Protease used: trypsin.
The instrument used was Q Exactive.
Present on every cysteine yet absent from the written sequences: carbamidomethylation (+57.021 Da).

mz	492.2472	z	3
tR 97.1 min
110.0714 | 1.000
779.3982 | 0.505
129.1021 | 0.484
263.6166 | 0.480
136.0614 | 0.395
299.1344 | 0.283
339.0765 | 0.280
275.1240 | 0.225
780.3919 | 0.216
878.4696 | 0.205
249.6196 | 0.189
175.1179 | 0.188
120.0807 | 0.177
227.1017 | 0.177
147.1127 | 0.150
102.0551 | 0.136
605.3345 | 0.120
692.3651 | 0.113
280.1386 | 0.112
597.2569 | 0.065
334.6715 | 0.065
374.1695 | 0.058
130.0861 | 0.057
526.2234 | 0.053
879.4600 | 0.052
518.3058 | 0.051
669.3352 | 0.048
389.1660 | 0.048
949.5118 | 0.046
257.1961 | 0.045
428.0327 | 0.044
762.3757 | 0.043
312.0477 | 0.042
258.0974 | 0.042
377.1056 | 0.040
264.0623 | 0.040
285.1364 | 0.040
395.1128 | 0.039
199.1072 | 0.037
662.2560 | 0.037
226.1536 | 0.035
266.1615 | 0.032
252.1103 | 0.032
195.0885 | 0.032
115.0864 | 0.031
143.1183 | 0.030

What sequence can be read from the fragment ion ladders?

Precursor m/z 492.2472, charge 3+, neutral mass 1473.720 Da.

Here is the y series, read from the C-terminus and starting from water plus a proton (19.018):
y1 175.1179: +156.1001 = R
y? 518.3058: +343.1879 = a gap, left open
y? 605.3345: +87.0287 = S
y? 692.3651: +87.0306 = S
y? 779.3982: +87.0331 = S
y? 878.4696: +99.0714 = V
y? 949.5118: +71.0422 = A
Spacing between the final y ion and MH+: 525.22 = a gap, left open

b ions: N-terminus first, starting mass one proton (1.007):
b2 275.1240: +274.1167 = maybe H + H
b? 389.1660: +114.0420 = maybe N, or G + G
b? 526.2234: +137.0574 = H
b? 597.2569: +71.0335 = A

Putting the steps together: <274.1167><114.0420>HAVSSS<343.1879>R. This is not a full sequence.

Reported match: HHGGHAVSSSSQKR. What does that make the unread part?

Gap 274.1167 -> HH (274.118)
Gap 114.0420 -> GG (114.043)
Gap 343.1879 -> SQK (343.186)
Total: 1473.719 Da calculated, 1473.720 Da from the precursor.

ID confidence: 0.99
Peak annotations:
m/z 110.0714: imm(H)
m/z 175.1179: y1
m/z 195.0885: b4++
m/z 252.1103: internal HGG
m/z 263.6166: b5++
m/z 275.1240: b2
m/z 299.1344: b6++
m/z 389.1660: b4
m/z 518.3058: y4
m/z 526.2234: b5
m/z 597.2569: b6
m/z 605.3345: y5
m/z 669.3352: y13++
m/z 692.3651: y6
m/z 762.3757: y7-NH3
m/z 779.3982: y7
m/z 878.4696: y8
m/z 949.5118: y9